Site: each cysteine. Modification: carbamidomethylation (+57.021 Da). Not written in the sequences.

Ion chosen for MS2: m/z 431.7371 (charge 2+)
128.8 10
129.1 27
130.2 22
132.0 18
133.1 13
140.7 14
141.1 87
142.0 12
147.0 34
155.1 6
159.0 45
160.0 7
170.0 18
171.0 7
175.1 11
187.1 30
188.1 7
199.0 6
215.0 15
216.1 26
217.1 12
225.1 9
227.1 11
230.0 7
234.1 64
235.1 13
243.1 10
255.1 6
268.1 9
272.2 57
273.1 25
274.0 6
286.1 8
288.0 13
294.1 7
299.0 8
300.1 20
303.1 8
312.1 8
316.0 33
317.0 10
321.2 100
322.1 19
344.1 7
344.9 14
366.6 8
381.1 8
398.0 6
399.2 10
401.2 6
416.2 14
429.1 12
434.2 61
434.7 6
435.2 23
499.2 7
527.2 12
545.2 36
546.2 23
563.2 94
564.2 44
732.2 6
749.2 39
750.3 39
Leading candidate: LWELSSK
Estimated confidence: 0.99
Other possibilities: none found
PTMs: none | Calculated mass: 861.4596 Da | Matched intensity: 47% | Bonds covered: 6 of 6 | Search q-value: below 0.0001 | Protein match: Protochlorophyllide reductase (Tery_0109, Q11A66) | Residues: 312-318 | Taxon: Trichodesmium erythraeum | Precursor neutral mass: 861.460 Da
Fragment ions:
y1	147.0
y2	234.1
y3	321.2
y4	434.2
y5	563.2
y6	749.2
b2	300.1
b3	429.1
y2-H2O	216.1
y3-H2O	303.1
y4-H2O	416.2
y6-NH3	732.2
a2	272.2
a3	401.2
W immonium	159.0
y5 isotope	564.2

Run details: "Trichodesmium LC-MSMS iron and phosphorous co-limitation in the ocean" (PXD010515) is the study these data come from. The biological material was derived from Trichodesmium erythraeum IMS101. Experimental condition: strain: IMS101. Protease: trypsin. Data acquired on Orbitrap Fusion. Fragment m/z values are accurate only to about 0.5.